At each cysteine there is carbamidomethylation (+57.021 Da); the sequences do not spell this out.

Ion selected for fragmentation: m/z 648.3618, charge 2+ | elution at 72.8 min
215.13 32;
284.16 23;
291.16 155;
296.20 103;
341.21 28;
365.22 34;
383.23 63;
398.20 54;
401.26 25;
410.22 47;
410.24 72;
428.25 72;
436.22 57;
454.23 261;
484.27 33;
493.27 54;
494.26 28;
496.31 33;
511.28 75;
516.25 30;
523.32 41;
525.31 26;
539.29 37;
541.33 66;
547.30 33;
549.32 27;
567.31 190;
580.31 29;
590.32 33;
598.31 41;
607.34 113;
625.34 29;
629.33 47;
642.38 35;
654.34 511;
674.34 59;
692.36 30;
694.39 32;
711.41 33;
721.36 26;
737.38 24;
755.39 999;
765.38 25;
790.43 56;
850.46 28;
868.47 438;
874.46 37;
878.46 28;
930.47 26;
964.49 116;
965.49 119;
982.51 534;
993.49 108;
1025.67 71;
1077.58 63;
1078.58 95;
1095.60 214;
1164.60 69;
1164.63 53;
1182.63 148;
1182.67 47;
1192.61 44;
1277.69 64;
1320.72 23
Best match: LSLNLTSLYSGK - firm, 99%
Mods: none; Calculated mass: 1294.7133 Da; Intensity explained: 72%; Order not shown by the fragments: S10-K12
Explained peaks: 755.39 is y_7 | 982.51 is y_9 | 654.34 is y_6 | 868.47 is y_8 | 454.23 is y_4 | 1095.60 is y_10 | 567.31 is y_5 | 291.16 is y_3 | 1182.63 is y_11 | 965.49 is y_9-NH3 | 964.49 is y_9-H2O | 296.20 is b_3-H2O | 1078.58 is y_10-NH3 | 428.25 is b_4 | 410.24 is b_4-H2O | 541.33 is b_5 | 1077.58 is y_10-H2O | 436.22 is y_4-H2O | 1164.63 is y_11-H2O | 523.32 is b_5-H2O | 642.38 is b_6 | 711.41 is b_7-H2O | 341.21 is int. LNL | 850.46 is y_8-H2O | 737.38 is y_7-H2O

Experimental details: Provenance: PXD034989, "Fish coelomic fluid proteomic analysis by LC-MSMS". The study characterises the proteome of rainbow trout coelomic fluid and looks for proteins that explain why salmonid eggs stay viable after ovulation. Coelomic fluid from three salmonid species was compared with ovarian fluid from non-salmonid fishes. Rainbow trout coelomic fluid was also fractionated by gel filtration and anion exchange, and the fractions that preserved egg viability were analysed. Digest: trypsin. Spectra were acquired on timsTOF Pro.